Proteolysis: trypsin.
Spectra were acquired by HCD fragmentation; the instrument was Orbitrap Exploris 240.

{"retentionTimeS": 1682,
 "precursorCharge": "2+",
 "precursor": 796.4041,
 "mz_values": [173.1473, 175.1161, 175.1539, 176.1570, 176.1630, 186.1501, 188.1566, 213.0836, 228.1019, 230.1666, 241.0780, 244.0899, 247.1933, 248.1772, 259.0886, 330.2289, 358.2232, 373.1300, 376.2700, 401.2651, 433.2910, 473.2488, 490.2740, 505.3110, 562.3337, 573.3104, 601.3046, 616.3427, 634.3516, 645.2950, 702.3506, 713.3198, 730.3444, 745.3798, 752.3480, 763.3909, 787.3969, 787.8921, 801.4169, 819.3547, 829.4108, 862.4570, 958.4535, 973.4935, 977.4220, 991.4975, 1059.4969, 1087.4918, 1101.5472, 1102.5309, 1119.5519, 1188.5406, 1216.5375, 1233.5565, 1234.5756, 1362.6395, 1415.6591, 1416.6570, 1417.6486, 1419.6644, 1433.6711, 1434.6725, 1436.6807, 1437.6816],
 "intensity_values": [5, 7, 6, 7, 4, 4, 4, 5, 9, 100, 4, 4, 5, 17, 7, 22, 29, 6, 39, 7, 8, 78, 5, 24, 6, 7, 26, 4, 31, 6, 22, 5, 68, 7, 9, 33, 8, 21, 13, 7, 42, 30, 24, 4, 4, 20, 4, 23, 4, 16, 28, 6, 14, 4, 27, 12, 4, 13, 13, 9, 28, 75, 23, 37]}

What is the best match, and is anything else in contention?
(tmt)-QDQEVEEEK(tmt)
Probability correct: 0.99

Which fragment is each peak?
{"tag ion": 230.1666, "b2": 473.2488, "b4": 730.3444, "b5": 829.4108, "y1": 376.2700, "y4": 763.3909, "y3": 634.3516, "y5": 862.4570, "b1": 358.2232, "y7": 1119.5519, "y8": 1234.5756, "b3": 601.3046, "b6": 958.4535, "y2": 505.3110, "b7": 1087.4918, "a4": 702.3506, "a1": 330.2289, "p-NH3^2": 787.8921, "y6": 991.4975, "y7-NH3": 1102.5309, "b8": 1216.5375, "a5": 801.4169, "p-H2O^2": 787.3969, "int EE": 259.0886, "a3": 573.3104, "y4-H2O": 745.3798, "a8": 1188.5406, "int DQE": 373.1300, "b4-NH3": 713.3198, "y3-H2O": 616.3427, "int DQ": 244.0899, "y6-H2O": 973.4935, "y7-H2O": 1101.5472, "int EE-H2O": 241.0780, "a7": 1059.4969}

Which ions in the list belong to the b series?
b1, b2, b3, b4, b5, b6, b7 and b8.

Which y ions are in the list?
y1, y2, y3, y4, y5, y6, y7 and y8.